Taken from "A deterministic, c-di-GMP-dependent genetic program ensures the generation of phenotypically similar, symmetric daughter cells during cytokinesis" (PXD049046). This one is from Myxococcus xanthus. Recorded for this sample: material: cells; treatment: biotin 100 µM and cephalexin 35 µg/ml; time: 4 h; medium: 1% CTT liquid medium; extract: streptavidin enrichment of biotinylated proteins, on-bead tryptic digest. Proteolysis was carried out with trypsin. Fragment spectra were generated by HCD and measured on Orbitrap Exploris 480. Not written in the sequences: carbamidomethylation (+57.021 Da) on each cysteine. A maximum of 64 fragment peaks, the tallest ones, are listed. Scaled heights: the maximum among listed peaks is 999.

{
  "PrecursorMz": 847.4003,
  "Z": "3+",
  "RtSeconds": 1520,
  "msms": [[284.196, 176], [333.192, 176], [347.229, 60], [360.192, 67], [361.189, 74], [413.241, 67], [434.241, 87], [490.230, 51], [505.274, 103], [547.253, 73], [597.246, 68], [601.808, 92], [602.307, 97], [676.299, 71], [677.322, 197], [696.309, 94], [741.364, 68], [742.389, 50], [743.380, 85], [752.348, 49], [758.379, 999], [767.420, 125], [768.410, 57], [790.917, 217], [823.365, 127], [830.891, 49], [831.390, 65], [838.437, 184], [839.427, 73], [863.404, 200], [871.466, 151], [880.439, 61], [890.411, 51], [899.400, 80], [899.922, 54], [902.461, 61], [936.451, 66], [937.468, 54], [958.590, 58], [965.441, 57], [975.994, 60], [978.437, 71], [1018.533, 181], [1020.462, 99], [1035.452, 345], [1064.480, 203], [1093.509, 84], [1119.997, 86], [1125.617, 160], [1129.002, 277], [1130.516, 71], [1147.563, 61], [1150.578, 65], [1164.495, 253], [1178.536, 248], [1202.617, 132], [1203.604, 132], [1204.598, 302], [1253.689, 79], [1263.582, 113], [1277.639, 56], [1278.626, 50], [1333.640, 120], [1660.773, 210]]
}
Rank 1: ALVEAQMHPATQVEGDWGDATWK
Reliability: firm, 99%
Could also be: none in contention
Elemental formula: C112H166N30O36S; Calculated mass: 2539.1802 Da; Precursor error: -0.4 ppm; Share of listed intensity explained: 43%; Cleavages seen: 15 of 22; Observed mass: 2539.179 Da
Ion assignments: 333.192 is y(2), 434.241 is y(3), 505.274 is y(4), 677.322 is y(6), 863.404 is y(7), 978.437 is y(8), 1035.452 is y(9), 1164.495 is y(10), 1263.582 is y(11), 696.309 is y(12)(2+), 1660.773 is y(15), 830.891 is y(15)(2+), 899.400 is y(16)(2+), 1064.480 is y(19)(2+), 1129.002 is y(20)(2+), 1178.536 is y(21)(2+), 284.196 is b(3), 413.241 is b(4), 743.380 is b(7), 880.439 is b(8), 1277.639 is b(12), 890.411 is y(16)-H2O(2+), 1020.462 is y(18)-NH3(2+), 1119.997 is y(20)-H2O(2+), 831.390 is y(15)(2+) 13C